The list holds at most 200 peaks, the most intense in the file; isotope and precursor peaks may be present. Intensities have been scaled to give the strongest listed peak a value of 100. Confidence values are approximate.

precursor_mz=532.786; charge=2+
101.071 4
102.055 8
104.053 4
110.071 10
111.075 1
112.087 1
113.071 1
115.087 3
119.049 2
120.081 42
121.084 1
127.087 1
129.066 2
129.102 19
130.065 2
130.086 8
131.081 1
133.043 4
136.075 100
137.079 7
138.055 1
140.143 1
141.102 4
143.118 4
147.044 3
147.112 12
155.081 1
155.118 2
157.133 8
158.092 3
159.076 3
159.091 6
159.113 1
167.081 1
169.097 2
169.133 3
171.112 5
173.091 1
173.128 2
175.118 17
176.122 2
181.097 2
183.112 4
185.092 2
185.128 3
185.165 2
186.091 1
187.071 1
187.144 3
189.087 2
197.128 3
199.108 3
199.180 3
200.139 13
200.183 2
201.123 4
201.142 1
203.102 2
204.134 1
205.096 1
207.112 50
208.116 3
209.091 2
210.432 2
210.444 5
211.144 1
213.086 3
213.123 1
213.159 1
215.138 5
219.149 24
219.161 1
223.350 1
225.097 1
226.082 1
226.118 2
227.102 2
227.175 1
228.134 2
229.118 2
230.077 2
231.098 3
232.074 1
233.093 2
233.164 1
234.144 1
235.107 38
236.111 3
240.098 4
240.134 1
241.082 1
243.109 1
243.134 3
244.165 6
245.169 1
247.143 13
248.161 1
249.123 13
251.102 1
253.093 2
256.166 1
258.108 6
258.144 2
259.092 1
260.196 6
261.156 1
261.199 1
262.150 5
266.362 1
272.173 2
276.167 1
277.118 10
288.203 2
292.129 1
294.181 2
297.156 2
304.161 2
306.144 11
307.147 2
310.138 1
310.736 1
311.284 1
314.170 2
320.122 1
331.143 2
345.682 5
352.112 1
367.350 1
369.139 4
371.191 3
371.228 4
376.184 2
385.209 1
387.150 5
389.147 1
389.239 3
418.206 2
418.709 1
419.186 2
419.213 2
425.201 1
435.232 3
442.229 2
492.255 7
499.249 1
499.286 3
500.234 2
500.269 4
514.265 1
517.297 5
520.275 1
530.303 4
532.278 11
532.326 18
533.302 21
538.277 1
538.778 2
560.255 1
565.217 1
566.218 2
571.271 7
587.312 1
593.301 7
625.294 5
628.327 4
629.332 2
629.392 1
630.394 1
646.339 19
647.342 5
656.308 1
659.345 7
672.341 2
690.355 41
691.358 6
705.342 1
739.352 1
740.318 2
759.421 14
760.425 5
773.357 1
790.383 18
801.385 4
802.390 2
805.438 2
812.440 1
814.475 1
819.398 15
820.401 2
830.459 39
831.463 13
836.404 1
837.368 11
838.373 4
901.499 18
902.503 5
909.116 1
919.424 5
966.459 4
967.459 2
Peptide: YAAIEQELK - 99%
Modified residues: none
Elemental formula: C48H77N11O16
Share of listed intensity explained: 44%
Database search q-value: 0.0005
Source protein: Major antigen-like (LOC116302483, A0A6P8IMP2)
Protein positions: 2148-2156
Neutral mass: 1063.557 Da
Residues whose order the peaks leave open: none
Fragment ions: y1+ at 147.112, y2+ at 260.196, y3+ at 389.239, y4+ at 517.297, y5+ at 646.339, y6+ at 759.421, y7+ at 830.459, y8+ at 901.499, b2+ at 235.107, b3+ at 306.144, y1-H2O+ at 129.102, y1-NH3+ at 130.086, y3-H2O+ at 371.228, y4-H2O+ at 499.286, y4-NH3+ at 500.269, y5-H2O+ at 628.327, a2+ at 207.112, int(AI-CO) at 157.133, int(AI) at 185.128, int(IE-CO) at 215.138, int(EQ-H2O) at 240.098, int(IE) at 243.134, int(AAI) at 256.166, int(EQ) at 258.108, int(AIE) at 314.170, int(EQE-H2O) at 369.139, int(IEQ) at 371.191, int(AAIE) at 385.209, int(EQE) at 387.150, int(AIEQ) at 442.229, int(IEQE) at 500.234, Imm-Q at 101.071, Imm-E at 102.055, Imm-Y at 136.075, Imm-Y M+1 at 137.079, a2+ M+1 at 208.116, b2+ M+1 at 236.111, y2+ M+1 at 261.199, b3+ M+1 at 307.147, y5-H2O+ M+1 at 629.332, y5+ M+1 at 647.342, y6+ M+1 at 760.425, y7+ M+1 at 831.463, y8+ M+1 at 902.503

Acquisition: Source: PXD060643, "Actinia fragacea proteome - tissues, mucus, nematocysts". The sample was prepared from Actinia fragacea. Sample conditions: material: nematocysts; extract: SDT buffer protein extract, trypsin digest. Proteolysis: trypsin. The instrument was Q Exactive HF.